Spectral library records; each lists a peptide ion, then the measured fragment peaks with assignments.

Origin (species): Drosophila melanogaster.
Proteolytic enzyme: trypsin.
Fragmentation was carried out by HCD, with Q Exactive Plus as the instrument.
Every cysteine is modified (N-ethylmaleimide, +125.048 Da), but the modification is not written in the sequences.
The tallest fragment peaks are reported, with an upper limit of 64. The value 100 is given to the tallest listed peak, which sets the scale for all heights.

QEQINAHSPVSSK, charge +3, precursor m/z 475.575
x:101.07 i:25 ann:a1
x:110.07 i:54 ann:imm H
x:128.11 i:10
x:129.07 i:10
x:129.10 i:100 ann:y1-H2O
x:130.09 i:36 ann:y1-NH3
x:136.08 i:27
x:143.12 i:9
x:147.11 i:66 ann:y1
x:171.11 i:12
x:175.12 i:14
x:195.08 i:14
x:201.12 i:17
x:213.09 i:16
x:221.10 i:22
x:227.10 i:8
x:239.09 i:10
x:241.08 i:14 ann:b2-NH3
x:258.11 i:9 ann:b2
x:267.08 i:13
x:284.11 i:15
x:288.20 i:10
x:295.10 i:15
x:310.18 i:44
x:312.10 i:32
x:321.18 i:12 ann:y3
x:341.69 i:36
x:369.12 i:16
x:369.14 i:15 ann:b3-NH3
x:371.20 i:26 ann:y7 2+
x:388.19 i:13
x:391.22 i:14
x:402.19 i:9 ann:b7-H2O 2+
x:406.72 i:8 ann:y8 2+
x:443.26 i:11
x:445.71 i:9 ann:b8-H2O 2+
x:447.23 i:12
x:447.56 i:14
x:452.70 i:11
x:453.24 i:19
x:463.57 i:25
x:463.74 i:19 ann:y9 2+
x:464.24 i:19 ann:y9 2+ isotope
x:468.56 i:19
x:468.90 i:24
x:469.57 i:38 ann:parent-H2O 3+
x:469.91 i:38 ann:parent-H2O 3+ isotope
x:517.30 i:18 ann:y5
x:520.28 i:24 ann:y10 2+
x:536.27 i:14
x:537.30 i:8
x:545.31 i:22
x:546.30 i:8
x:575.80 i:26 ann:y11-NH3 2+
x:578.29 i:14
x:578.80 i:17
x:593.29 i:31
x:604.33 i:19 ann:y6
x:640.27 i:11
x:653.29 i:8
x:666.32 i:10 ann:b6-H2O
x:682.36 i:14
x:741.39 i:12 ann:y7
x:904.38 i:12
Conf.: very strong

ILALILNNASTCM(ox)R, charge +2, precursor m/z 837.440
x:120.08 i:13
x:129.10 i:19
x:136.08 i:21
x:147.11 i:12
x:155.08 i:12
x:155.12 i:9
x:173.13 i:13
x:175.12 i:16 ann:y1
x:178.09 i:16
x:183.15 i:20
x:185.13 i:11
x:185.16 i:8
x:199.18 i:36 ann:a2
x:201.12 i:11
x:211.14 i:41
x:219.12 i:23
x:227.18 i:47 ann:b2
x:243.13 i:7
x:247.11 i:15
x:261.12 i:8
x:268.17 i:12
x:279.13 i:20
x:289.12 i:16
x:298.21 i:100 ann:b3
x:307.13 i:19
x:324.23 i:26
x:328.19 i:7
x:340.26 i:6 ann:LIL internal
x:360.20 i:18
x:366.28 i:7
x:383.30 i:28 ann:a4
x:386.17 i:14
x:411.30 i:65 ann:b4
x:479.36 i:7
x:496.39 i:8 ann:a5
x:517.27 i:26
x:522.28 i:10
x:524.38 i:30 ann:b5
x:550.21 i:7 ann:y3
x:578.82 i:9
x:683.89 i:31
x:687.37 i:8
x:697.33 i:8
x:738.29 i:16 ann:y5
x:809.33 i:14 ann:y6
x:841.45 i:7
x:859.37 i:9 ann:y7-CH4SO
x:923.37 i:13 ann:y7
x:954.54 i:6
x:973.41 i:19 ann:y8-CH4SO
x:1016.52 i:8
x:1022.53 i:9
x:1037.41 i:40 ann:y8
x:1043.55 i:99
x:1086.50 i:34 ann:y9-CH4SO
x:1106.00 i:7
x:1150.50 i:59 ann:y9
x:1156.64 i:11
x:1199.58 i:17 ann:y10-CH4SO
x:1263.58 i:26 ann:y10
x:1366.78 i:27
x:1376.66 i:8 ann:y11
x:1383.70 i:8 ann:y12-CH4SO
x:1447.70 i:9 ann:y12
Conf.: very strong

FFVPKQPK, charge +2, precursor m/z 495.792
x:70.07 i:28 ann:imm P
x:72.08 i:85 ann:imm V
x:74.06 i:14
x:84.04 i:16 ann:imm Q-NH3
x:84.08 i:37 ann:imm K-NH3
x:86.10 i:100
x:87.06 i:4
x:88.04 i:4
x:97.17 i:9
x:101.07 i:16 ann:imm Q
x:102.06 i:8
x:105.03 i:3
x:105.07 i:3
x:110.07 i:41
x:112.09 i:4
x:115.09 i:4
x:120.08 i:40 ann:imm F
x:121.06 i:3
x:128.08 i:3
x:129.10 i:43 ann:y1-H2O
x:130.09 i:16 ann:y1-NH3
x:136.08 i:14
x:147.11 i:24 ann:y1
x:157.13 i:4
x:166.06 i:5
x:173.13 i:8
x:175.12 i:21
x:181.11 i:3
x:183.11 i:5
x:185.17 i:6
x:197.13 i:3
x:199.18 i:33
x:201.12 i:22
x:209.10 i:13
x:226.16 i:6 ann:y2-H2O
x:227.17 i:10
x:229.12 i:7
x:244.17 i:10 ann:y2
x:258.15 i:5
x:267.15 i:34 ann:a2
x:295.14 i:45 ann:b2
x:299.19 i:4 ann:y5 2+
x:307.12 i:5
x:322.19 i:4
x:348.72 i:10 ann:y6 2+
x:354.21 i:15 ann:y3-H2O
x:422.26 i:4 ann:y7 2+
x:427.23 i:4
x:431.20 i:6
x:437.26 i:5
x:451.58 i:12
x:472.27 i:11
x:593.27 i:4
x:597.37 i:42 ann:y5
x:608.34 i:7
x:627.33 i:6
x:654.33 i:4
x:671.35 i:5
x:682.84 i:3
x:696.44 i:13 ann:y6
x:716.39 i:4
x:717.36 i:5
x:760.39 i:3
x:762.42 i:8
Conf.: very strong

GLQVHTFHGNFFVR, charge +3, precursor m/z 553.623
x:120.08 i:19 ann:imm F
x:129.10 i:17
x:136.08 i:35
x:143.12 i:100 ann:a2
x:158.09 i:7 ann:y1-NH3
x:166.06 i:7
x:171.11 i:28 ann:b2
x:173.13 i:9
x:175.12 i:38 ann:y1
x:187.14 i:9
x:200.14 i:7 ann:QV-CO internal
x:215.11 i:5
x:228.13 i:6 ann:QV internal
x:232.14 i:25
x:237.13 i:20 ann:VH internal
x:239.11 i:11 ann:HT internal
x:243.13 i:5
x:245.08 i:7
x:268.11 i:6
x:274.19 i:5 ann:y2
x:279.10 i:8
x:285.13 i:26
x:292.13 i:6
x:299.17 i:27 ann:b3
x:338.18 i:5 ann:VHT internal
x:345.22 i:59
x:421.26 i:7 ann:y3
x:438.73 i:24 ann:y7 2+
x:446.74 i:7
x:448.20 i:14
x:458.31 i:27
x:485.25 i:7
x:490.92 i:16
x:491.25 i:16
x:496.92 i:5 ann:y12 3+
x:534.62 i:5 ann:y13 3+
x:543.28 i:15
x:546.28 i:7 ann:b10 2+
x:547.95 i:8 ann:parent-NH3 3+
x:559.36 i:16
x:562.79 i:19 ann:y9 2+
x:568.33 i:10 ann:y4
x:576.26 i:13
x:622.31 i:26 ann:y10-H2O 2+
x:631.32 i:65 ann:y10 2+
x:656.37 i:6
x:671.84 i:11 ann:y11-H2O 2+
x:674.39 i:15
x:675.33 i:5
x:680.85 i:28 ann:y11 2+
x:682.37 i:12 ann:y5
x:727.36 i:13
x:735.87 i:26 ann:y12-H2O 2+
x:736.37 i:34 ann:y12-NH3 2+
x:739.32 i:7
x:739.39 i:56 ann:y6
x:744.88 i:15 ann:y12 2+
x:790.48 i:7
x:803.43 i:7
x:854.35 i:12
x:876.45 i:31 ann:y7
x:1023.52 i:23 ann:y8
x:1099.42 i:5
x:1124.57 i:24 ann:y9
Conf.: very strong

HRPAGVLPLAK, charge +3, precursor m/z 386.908
x:84.05 i:36
x:84.08 i:37 ann:imm K-NH3
x:86.10 i:100 ann:imm L/I
x:101.07 i:7 ann:AG-CO internal
x:102.06 i:5
x:110.07 i:35 ann:imm H
x:120.08 i:35
x:126.06 i:6
x:129.07 i:5 ann:AG internal
x:129.10 i:44 ann:y1-H2O
x:130.09 i:33 ann:y1-NH3
x:136.08 i:5
x:147.11 i:45 ann:y1
x:173.13 i:16
x:175.12 i:18
x:183.12 i:7
x:183.15 i:10 ann:LP-CO internal
x:197.13 i:5
x:200.14 i:7 ann:y2-H2O
x:201.07 i:5
x:201.12 i:9 ann:y2-NH3
x:209.10 i:27
x:211.14 i:14 ann:LP internal
x:214.65 i:12 ann:y4 2+
x:218.15 i:22 ann:y2
x:222.12 i:5
x:258.15 i:10
x:267.15 i:9
x:276.16 i:6 ann:b2-H2O
x:282.18 i:9 ann:PLA internal
x:288.20 i:6
x:295.18 i:6
x:295.68 i:25
x:309.68 i:20 ann:b6 2+
x:322.19 i:25
x:350.18 i:5
x:352.22 i:8
x:361.20 i:7
x:366.22 i:60 ann:b7 2+
x:370.45 i:8
x:370.70 i:6
x:373.21 i:11 ann:b3-H2O
x:393.22 i:16
x:410.25 i:10
x:414.75 i:44 ann:b8 2+
x:428.29 i:25 ann:y4
x:443.24 i:23
x:457.29 i:8
x:471.29 i:12 ann:b9 2+
x:476.25 i:17
x:477.17 i:13
x:500.28 i:5
x:504.21 i:8
x:519.28 i:11 ann:b5
x:521.28 i:9
x:522.22 i:15
x:541.37 i:6 ann:y5
x:545.30 i:4
x:571.35 i:7
x:590.25 i:6
x:590.35 i:6 ann:a6
x:618.35 i:25 ann:b6
x:635.31 i:6
x:731.43 i:32 ann:b7
Conf.: very strong